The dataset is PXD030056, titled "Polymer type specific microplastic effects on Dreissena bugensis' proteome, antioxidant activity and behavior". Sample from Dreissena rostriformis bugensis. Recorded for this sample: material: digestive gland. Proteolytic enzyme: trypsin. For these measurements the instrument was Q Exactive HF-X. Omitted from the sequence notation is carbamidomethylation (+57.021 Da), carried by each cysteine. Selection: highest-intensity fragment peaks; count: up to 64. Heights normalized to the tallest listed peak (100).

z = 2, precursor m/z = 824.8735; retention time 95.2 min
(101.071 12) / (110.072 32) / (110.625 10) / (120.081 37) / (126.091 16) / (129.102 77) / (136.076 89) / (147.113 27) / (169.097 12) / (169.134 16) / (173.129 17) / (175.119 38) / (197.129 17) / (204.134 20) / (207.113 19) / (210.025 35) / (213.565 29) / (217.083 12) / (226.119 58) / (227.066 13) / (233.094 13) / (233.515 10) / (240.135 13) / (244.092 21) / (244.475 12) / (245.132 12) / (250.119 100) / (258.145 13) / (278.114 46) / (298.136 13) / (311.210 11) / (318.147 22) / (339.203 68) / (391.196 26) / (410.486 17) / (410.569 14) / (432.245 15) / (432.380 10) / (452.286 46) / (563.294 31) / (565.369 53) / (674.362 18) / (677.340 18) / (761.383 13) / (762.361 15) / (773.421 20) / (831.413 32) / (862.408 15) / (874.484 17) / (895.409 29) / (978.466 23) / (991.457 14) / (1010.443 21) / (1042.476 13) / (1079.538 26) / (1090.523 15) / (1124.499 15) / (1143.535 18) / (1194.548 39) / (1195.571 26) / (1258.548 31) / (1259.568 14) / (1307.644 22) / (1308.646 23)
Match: NYLDTFAM[+15.9949]NPQYR
Match confidence: near certain
Monoisotopic mass: 1647.7351 Da; Precursor mass error: -1.6 ppm; Bond coverage: 8 of 12; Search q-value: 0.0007; Precursor neutral mass: 1647.732 Da; Order taken from the database: N1-Y2, A7-M8, P10-Y12
Peak labels:
101.071,imm Q
120.081,imm F
136.076,imm Y
175.119,y_1
250.119,a_2
278.114,b_2
391.196,b_3
563.294,y_4
677.340,y_5
831.413,y_7-64
895.409,y_7
1042.476,y_8
1143.535,y_9
1194.548,y_10-64
1258.548,y_10
1307.644,y_11-64
1308.646,y_11-64+i